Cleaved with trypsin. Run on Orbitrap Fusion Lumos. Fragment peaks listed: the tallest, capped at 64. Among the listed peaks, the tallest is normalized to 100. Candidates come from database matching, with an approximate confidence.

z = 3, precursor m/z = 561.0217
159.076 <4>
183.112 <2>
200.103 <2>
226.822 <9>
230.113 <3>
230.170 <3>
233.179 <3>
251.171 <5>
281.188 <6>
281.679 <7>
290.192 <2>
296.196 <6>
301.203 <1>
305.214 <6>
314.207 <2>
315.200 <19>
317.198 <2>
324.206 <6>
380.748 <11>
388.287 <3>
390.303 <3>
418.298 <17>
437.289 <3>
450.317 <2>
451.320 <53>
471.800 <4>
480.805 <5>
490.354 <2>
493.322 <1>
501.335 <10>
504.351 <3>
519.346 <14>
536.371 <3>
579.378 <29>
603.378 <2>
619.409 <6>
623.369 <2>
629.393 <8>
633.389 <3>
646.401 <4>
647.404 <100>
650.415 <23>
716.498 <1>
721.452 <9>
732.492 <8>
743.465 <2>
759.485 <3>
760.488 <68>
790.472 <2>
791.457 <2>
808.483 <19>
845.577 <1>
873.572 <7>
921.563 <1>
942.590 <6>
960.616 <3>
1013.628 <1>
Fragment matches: y1 = 451.320 | y2 = 579.378 | y2 2+ = 290.192 | y3 = 650.415 | y4 = 721.452 | y5 = 808.483 | y6 = 921.563 | b1 = 418.298 | b2 = 519.346 | b3 = 647.404 | b4 = 760.488 | b5 = 873.572 | y2-NH3 2+ = 281.679 | y3-NH3 = 633.389 | y3-NH3 2+ = 317.198 | y5-H2O = 790.472 | y5-NH3 = 791.457 | b2-H2O = 501.335 | b3-H2O = 629.393 | b4-NH3 = 743.465 | b6-H2O = 942.590 | b7-H2O = 1013.628 | a1 = 390.303 | a3 = 619.409 | a4 = 732.492 | a5 = 845.577 | SA internal = 159.076 | AQ internal = 200.103 | TQ internal = 230.113 | LIS-H2O internal = 296.196 | LIS internal = 314.207 | intact tag = 305.214
Possible sequences:
  (+304.21)-LTQLISAAQK(+304.21) (0.99)
Molecular formula: C63[13C]14H135N15[15N]4O21
Calculated monoisotopic mass: 1680.0431 Da
Precursor error: +0.1 ppm
Intensity explained: 80%
Bond coverage: 9 of 9
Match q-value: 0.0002
Precursor neutral mass: 1680.043 Da
Stretches of unproven order: none